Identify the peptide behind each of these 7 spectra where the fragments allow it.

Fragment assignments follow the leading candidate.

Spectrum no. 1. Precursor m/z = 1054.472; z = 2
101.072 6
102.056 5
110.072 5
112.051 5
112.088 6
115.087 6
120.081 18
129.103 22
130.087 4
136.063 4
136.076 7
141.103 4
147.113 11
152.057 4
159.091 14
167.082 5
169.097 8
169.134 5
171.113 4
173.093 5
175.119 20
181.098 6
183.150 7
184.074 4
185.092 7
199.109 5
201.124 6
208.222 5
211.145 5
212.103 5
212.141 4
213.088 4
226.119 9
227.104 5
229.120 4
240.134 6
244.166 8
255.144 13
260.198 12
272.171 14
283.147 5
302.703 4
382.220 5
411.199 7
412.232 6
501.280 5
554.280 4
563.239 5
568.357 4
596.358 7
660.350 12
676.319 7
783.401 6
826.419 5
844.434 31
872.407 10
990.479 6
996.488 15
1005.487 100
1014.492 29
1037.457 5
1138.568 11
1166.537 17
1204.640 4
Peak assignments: 175.119 y(1); 272.171 y(2); 660.350 y(6); 844.434 y(8); 872.407 b(7); 255.144 y(2)-NH3; 826.419 y(8)-H2O; 1138.568 y(11)-H3PO4; 783.401 y(15)-H3PO4^2; 1166.537 b(10)-H3PO4; 1005.487 p-H3PO4^2; 167.082 int(PS-H2O); 185.092 int(PS); 226.119 int(PQ); 382.220 int(RPQ); 101.072 immonium Q; 112.088 immonium R-NH3; 120.081 immonium F; 159.091 immonium W
Candidate: (pyro)-QFWPSSRPQS(ph)PSPSGFPR (fairly high)
Modifications: cyclisation to pyroglutamate on the N-terminus and phosphorylation on S10
Elemental formula: C93H131N26O29P
Calculated mass: 2106.9313 Da
Share of listed intensity explained: 51%
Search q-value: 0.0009
Protein's organism: Neurospora crassa

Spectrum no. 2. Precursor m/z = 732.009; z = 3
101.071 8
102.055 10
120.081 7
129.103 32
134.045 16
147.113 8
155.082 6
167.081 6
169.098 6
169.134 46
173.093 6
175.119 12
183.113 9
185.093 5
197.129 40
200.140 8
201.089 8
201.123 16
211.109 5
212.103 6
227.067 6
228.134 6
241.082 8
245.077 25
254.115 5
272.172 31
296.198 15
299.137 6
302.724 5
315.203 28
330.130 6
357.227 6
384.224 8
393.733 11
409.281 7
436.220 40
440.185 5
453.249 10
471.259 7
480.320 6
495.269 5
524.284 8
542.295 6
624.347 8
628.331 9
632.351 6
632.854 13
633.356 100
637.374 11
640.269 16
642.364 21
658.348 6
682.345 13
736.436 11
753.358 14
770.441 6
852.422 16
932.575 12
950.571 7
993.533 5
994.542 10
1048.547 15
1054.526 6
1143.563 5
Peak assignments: 175.119 y(1); 393.733 y(7)^2; 167.081 b(2)-H3PO4; 254.115 b(3)-H3PO4
Candidate: S(ph)PSPSGSLSPSSAADLRPSSAR (very low) / SPS(ph)PSGSLSPSSAADLRPSSAR (very low) / SPSPSGSLS(ph)PSSAADLRPSSAR (very low)
These differ only in where the modification sits.

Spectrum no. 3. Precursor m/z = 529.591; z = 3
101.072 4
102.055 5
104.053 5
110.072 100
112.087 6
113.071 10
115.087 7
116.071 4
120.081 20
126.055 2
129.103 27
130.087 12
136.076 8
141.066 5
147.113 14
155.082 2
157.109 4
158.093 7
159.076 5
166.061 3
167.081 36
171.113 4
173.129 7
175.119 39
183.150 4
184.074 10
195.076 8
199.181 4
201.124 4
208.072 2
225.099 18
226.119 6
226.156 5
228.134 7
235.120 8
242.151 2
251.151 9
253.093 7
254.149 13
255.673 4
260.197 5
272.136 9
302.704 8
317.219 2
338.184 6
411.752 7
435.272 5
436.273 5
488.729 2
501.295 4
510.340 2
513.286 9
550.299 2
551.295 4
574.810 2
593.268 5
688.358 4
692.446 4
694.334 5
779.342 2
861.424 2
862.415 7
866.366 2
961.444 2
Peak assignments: 147.113 y(1); 260.197 y(2); 510.340 y(4); 255.673 y(4)^2; 574.810 y(10)^2; 129.103 y(1)-H2O; 130.087 y(1)-NH3; 692.446 y(6)-H2O; 141.066 b(2)-H3PO4; 254.149 b(3)-H3PO4; 593.268 b(6)-H3PO4; 866.366 b(9)-H3PO4; 338.184 int(LSH); 102.055 immonium E; 110.072 immonium H
Candidate: S(ph)ALSHDGESLHLLK (medium) / SALS(ph)HDGESLHLLK (very low) / SALSHDGES(ph)LHLLK (very low)
These differ only in where the modification sits.
Protein's organism: Neurospora crassa

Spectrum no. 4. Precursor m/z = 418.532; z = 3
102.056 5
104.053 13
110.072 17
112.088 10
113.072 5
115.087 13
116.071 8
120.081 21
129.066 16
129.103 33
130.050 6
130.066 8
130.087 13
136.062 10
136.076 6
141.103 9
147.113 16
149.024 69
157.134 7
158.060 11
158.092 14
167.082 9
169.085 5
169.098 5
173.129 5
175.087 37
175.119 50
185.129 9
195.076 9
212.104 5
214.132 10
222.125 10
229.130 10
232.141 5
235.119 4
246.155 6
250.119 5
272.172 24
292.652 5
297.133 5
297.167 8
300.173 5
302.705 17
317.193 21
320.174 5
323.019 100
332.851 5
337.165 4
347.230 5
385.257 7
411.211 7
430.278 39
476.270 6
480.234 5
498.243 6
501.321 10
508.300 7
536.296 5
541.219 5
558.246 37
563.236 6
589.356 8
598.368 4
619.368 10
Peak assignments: 175.119 y(1); 246.155 y(2); 317.193 y(3); 430.278 y(4); 598.368 y(6); 158.092 y(1)-NH3; 229.130 y(2)-NH3; 558.246 b(5)-H3PO4; 104.053 immonium M; 112.088 immonium R-NH3
Candidate: MSRS(ph)NPALAAR (low) / MS(ph)RSNPALAAR (very low)
These differ only in where the modification sits.
Protein's organism: Neurospora crassa

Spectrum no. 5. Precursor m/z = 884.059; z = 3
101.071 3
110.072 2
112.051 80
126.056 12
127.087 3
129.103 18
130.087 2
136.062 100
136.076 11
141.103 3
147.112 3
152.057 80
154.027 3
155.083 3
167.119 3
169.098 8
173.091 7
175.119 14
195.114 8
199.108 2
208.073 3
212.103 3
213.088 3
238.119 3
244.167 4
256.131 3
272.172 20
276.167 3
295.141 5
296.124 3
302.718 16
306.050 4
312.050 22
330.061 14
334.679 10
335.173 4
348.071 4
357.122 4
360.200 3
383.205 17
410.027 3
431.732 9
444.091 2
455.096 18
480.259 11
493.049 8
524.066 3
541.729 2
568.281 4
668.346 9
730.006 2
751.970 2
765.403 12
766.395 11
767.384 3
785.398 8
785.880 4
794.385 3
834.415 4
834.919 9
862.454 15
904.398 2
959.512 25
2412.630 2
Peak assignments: 175.119 y(1); 360.200 y(4); 668.346 y(7); 334.679 y(7)^2; 765.403 y(8); 383.205 y(8)^2; 862.454 y(9); 431.732 y(9)^2; 959.512 y(10); 480.259 y(10)^2; 173.091 b(2); 155.083 b(2)-H2O; 256.131 b(3)-H2O; 568.281 b(6)-H2O; 136.076 immonium Y
Candidate: TATPNTPASTSNM(ox)AS(ph)YPPPPPNGAGR (low) / TATPNT(ph)PASTSNM(ox)ASYPPPPPNGAGR (very low) / TAT(ph)PNTPASTSNM(ox)ASYPPPPPNGAGR (very low) / TATPNTPASTSNM(ox)ASY(ph)PPPPPNGAGR (very low)
These differ only in where the modification sits.

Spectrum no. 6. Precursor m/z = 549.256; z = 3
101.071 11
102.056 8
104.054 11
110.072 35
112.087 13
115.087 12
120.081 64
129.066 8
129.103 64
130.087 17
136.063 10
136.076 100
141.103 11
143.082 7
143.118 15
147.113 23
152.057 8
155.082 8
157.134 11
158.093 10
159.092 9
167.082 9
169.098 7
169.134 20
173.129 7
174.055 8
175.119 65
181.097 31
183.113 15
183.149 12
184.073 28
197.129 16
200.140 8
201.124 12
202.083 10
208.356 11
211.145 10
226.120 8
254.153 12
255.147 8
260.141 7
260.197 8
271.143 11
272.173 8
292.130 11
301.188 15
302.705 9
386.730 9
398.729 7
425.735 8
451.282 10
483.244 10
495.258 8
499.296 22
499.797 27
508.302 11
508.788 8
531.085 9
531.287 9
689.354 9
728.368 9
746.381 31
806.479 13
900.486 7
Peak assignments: 175.119 y(1); 531.287 y(4); 689.354 y(6); 746.381 y(7); 202.083 b(2); 158.093 y(1)-NH3; 728.368 y(7)-H2O; 495.258 y(9)-NH3^2; 184.073 b(2)-H2O; 102.056 immonium E; 112.087 immonium R-NH3; 120.081 immonium F
Candidate: SNTVAS(ph)FLGGTNLER (low) / SNT(ph)VASFLGGTNLER (very low) / S(ph)NTVASFLGGTNLER (very low)
These differ only in where the modification sits.
Protein's organism: Neurospora crassa

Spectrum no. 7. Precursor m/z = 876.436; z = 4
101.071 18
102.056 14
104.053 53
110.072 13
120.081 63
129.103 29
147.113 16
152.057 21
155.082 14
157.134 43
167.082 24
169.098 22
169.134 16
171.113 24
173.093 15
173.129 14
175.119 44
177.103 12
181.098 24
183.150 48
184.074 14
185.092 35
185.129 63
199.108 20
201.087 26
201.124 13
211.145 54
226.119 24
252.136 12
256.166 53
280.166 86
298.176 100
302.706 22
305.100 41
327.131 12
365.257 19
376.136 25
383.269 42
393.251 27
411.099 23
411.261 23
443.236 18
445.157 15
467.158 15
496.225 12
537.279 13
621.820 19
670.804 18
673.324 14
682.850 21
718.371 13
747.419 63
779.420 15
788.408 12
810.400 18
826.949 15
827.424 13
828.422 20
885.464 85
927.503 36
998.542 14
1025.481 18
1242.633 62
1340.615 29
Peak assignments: 175.119 y(1); 788.408 y(7); 885.464 y(8); 443.236 y(8)^2; 998.542 y(9); 305.100 b(2); 376.136 b(3); 445.157 b(4)-H2O; 101.071 immonium Q; 104.053 immonium M
Candidate: (ac)-MMASAT(ph)PIVTALPQAQSTVSPTAQLPANSPIMR (very low) / (ac)-MMAS(ph)ATPIVTALPQAQSTVSPTAQLPANSPIMR (very low)
These differ only in where the modification sits.

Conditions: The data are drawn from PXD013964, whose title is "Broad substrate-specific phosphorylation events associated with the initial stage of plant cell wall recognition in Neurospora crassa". The sample derives from Neurospora crassa. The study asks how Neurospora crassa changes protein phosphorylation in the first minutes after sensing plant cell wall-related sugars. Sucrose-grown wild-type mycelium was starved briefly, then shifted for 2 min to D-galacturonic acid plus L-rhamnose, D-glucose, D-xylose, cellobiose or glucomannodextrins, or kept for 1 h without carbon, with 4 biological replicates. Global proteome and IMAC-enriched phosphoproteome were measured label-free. Protease used: trypsin. Measured on Q Exactive.